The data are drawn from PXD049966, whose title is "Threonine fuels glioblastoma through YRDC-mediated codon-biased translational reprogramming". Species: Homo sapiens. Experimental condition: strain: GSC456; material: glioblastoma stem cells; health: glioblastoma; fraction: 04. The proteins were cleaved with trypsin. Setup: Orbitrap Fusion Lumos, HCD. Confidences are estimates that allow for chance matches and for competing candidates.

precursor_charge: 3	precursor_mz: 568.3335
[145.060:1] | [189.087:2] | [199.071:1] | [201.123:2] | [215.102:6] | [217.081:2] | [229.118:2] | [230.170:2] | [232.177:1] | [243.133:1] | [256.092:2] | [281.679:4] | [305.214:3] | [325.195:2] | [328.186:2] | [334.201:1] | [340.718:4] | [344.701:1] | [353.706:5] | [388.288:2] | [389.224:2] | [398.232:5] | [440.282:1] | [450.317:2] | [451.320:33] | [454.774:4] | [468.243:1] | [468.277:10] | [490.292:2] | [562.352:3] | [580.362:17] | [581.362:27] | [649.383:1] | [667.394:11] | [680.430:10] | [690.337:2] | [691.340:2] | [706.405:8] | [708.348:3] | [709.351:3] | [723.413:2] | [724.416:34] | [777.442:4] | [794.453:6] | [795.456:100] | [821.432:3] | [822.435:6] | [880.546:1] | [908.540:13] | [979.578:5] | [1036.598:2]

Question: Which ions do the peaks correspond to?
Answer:
451.32: y1 +K[+304.2071]
580.36: y2 +E
667.39: y3 +S
334.20: y3++
724.42: y4 +G
398.23: y5++ +A
454.77: y6++ +L
468.28: b1 +[+304.2071]-Y
581.36: b2 +L
680.43: b3 +V
795.46: b4 +D
908.54: b5 +L
979.58: b6 +A
1036.60: b7 +G
562.35: y2-H2O
281.68: y2-H2O++
649.38: y3-H2O
325.20: y3-H2O++
706.41: y4-H2O
353.71: y4-H2O++
389.22: y5-H2O++
777.44: b4-H2O
440.28: a1
880.55: a5
145.06: internal GS
189.09: internal SE-CO
199.07: internal SE-H2O
201.12: internal DL-CO
215.10: internal VD
217.08: internal SE
229.12: internal DL
328.19: internal LVD
305.21: intact tag

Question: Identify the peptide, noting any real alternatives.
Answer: [+304.2071]-YLVDLAGSEK[+304.2071]
Posterior probability: 0.99

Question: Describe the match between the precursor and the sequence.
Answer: From the calculated m/z, 568.3339, an error of -0.7 ppm follows.

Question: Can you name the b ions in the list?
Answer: b1, b2, b3, b4, b5, b6 and b7.

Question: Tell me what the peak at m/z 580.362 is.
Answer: The ion y2 accounts for m/z 580.362: the last 2 residues (EK), charge 1+.

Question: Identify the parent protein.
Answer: Kinesin-1 heavy chain (KIF5B, P33176), residues 228 to 237 (not unique: other genes encoding it, 2).